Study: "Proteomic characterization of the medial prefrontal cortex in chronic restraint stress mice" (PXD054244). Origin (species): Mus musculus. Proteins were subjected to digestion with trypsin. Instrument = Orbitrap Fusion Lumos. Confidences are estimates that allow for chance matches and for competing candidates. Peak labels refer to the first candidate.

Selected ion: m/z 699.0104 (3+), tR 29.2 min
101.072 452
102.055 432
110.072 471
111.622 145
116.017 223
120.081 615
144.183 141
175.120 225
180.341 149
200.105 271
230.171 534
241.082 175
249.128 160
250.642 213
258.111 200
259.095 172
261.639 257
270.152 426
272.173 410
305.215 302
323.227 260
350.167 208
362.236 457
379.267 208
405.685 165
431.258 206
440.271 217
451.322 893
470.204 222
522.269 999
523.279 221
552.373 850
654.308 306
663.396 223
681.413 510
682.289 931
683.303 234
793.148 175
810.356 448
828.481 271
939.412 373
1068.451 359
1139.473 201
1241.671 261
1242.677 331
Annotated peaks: immonium Q (101.072); immonium E (102.055); immonium F (120.081); internal-AQ (200.105); internal-EE-H2O (241.082); internal-QE (258.111); internal-EE (259.095); tag ion (305.215); b1 (362.236); y1 (451.322); b2 (522.269); y2 (552.373); a3 (654.308); y3-H2O (663.396); y3 (681.413); b3 (682.289); b4 (810.356); y4 (828.481); b5 (939.412); b6 (1068.451); b7 (1139.473)
Candidate sequences:
  (+304.21)-GC(+57.02)C(+57.02)QEEAQFETK(+304.21): near certain, 99%
Mass error: +4.1 ppm
Matched intensity: 61%
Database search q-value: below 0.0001